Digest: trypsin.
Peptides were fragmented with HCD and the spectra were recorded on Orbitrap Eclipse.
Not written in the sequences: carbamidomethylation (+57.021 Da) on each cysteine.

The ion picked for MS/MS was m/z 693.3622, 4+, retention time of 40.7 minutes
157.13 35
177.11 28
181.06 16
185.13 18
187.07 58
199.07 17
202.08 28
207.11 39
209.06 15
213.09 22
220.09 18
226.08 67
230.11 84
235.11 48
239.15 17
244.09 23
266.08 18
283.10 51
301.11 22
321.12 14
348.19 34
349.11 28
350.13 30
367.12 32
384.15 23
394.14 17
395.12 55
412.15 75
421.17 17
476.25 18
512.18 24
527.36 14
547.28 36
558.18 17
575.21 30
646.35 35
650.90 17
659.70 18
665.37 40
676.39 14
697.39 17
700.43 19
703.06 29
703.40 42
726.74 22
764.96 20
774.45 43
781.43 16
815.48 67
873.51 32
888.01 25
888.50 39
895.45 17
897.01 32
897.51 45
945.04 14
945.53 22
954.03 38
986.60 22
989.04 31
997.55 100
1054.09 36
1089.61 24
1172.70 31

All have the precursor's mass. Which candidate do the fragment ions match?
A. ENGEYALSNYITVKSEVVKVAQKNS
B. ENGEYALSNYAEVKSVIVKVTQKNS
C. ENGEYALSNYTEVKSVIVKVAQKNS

Answer: C
b and y ions with a match: 18 for A, 14 for B and 23 for C.

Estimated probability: 0.99
Peak annotations: 157.13 is int(AL-CO) | 185.13 is int(AL) | 187.07 is int(GE) | 202.08 is y2-H2O | 207.11 is int(YA-CO) | 220.09 is y2 | 226.08 is b2-H2O | 230.11 is y4-NH3²⁺ | 235.11 is int(YA) | 244.09 is b2 | 283.10 is b3-H2O | 301.11 is b3 | 348.19 is y3 | 350.13 is int(GEY) | 412.15 is b4-H2O | 421.17 is int(GEYA) | 476.25 is y4 | 547.28 is y5 | 575.21 is b5-H2O | 646.35 is y6 | 650.90 is y12²⁺ | 665.37 is y18³⁺ | 700.43 is y13²⁺ | 703.06 is y19³⁺ | 703.40 is y19³⁺ iso1 | 726.74 is y20³⁺ | 764.96 is y14²⁺ | 774.45 is y7 | 815.48 is y15²⁺ | 873.51 is y8 | 888.01 is y16-H2O²⁺ | 888.50 is y16-NH3²⁺ | 897.01 is y16²⁺ | 897.51 is y16²⁺ iso1 | 945.04 is y17-H2O²⁺ | 945.53 is y17-H2O²⁺ iso1 | 954.03 is y17²⁺ | 986.60 is y9 | 989.04 is y18-NH3²⁺ | 997.55 is y18²⁺ | 1054.09 is y19²⁺ | 1089.61 is y20²⁺ | 1172.70 is y11